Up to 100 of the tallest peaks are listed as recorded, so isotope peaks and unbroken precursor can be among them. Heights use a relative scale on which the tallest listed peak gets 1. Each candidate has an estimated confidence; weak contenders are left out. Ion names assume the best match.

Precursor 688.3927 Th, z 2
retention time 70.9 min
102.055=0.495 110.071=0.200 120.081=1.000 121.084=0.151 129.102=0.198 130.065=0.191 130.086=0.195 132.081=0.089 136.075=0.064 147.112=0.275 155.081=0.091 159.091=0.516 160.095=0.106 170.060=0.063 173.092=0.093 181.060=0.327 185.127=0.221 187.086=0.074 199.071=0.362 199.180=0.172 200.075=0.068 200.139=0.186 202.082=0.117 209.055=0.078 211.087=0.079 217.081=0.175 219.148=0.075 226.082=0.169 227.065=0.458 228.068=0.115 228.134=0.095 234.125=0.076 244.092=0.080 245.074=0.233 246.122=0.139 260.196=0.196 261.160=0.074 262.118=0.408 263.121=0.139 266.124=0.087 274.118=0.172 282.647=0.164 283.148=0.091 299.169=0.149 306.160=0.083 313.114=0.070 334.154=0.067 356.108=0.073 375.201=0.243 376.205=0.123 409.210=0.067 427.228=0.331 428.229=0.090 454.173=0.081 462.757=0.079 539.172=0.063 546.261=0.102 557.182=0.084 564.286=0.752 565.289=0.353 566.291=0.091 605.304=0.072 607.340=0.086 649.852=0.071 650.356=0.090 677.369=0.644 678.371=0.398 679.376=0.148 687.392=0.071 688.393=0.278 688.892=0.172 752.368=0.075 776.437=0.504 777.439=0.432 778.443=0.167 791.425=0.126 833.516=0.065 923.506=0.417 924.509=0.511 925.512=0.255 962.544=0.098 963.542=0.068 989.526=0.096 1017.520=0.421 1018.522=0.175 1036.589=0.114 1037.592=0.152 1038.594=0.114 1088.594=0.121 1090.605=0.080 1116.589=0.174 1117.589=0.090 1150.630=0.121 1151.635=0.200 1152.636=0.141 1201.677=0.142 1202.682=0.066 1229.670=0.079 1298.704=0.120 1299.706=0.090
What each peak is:
102.055,Imm-E
129.102,y1-18
130.086,y1-17
147.112,y1
155.081,b2-18
173.092,b2
260.196,y2
607.340,y5
688.393,parent(2+)
688.892,parent(2+) isotope
833.516,y7
962.544,y8
963.542,y8 isotope
989.526,a9
1017.520,b9
1018.522,b9 isotope
1088.594,a10
1090.605,y9
1116.589,b10
1117.589,b10 isotope
1201.677,a11
1202.682,a11 isotope
1229.670,b11
Candidate: ATLQEILPEVLK + a sodium ion in place of a proton (+21.982 Da) (site open), uncertain, 40%

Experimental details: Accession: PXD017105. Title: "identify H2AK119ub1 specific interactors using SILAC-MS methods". Sample species: Homo sapiens. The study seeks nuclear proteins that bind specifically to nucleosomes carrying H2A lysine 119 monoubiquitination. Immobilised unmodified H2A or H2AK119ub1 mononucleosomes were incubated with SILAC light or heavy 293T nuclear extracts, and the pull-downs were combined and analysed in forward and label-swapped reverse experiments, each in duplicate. Conditions of this sample: strain: HEK293T; material: nuclear extract pull-down; extract: mononucleosome pull-down, in-gel digest; bait: H2AK119ub1 mononucleosome and unmodified H2A mononucleosome mixed. Proteins were digested with trypsin. The instrument in this experiment was Q Exactive; ions were fragmented by HCD.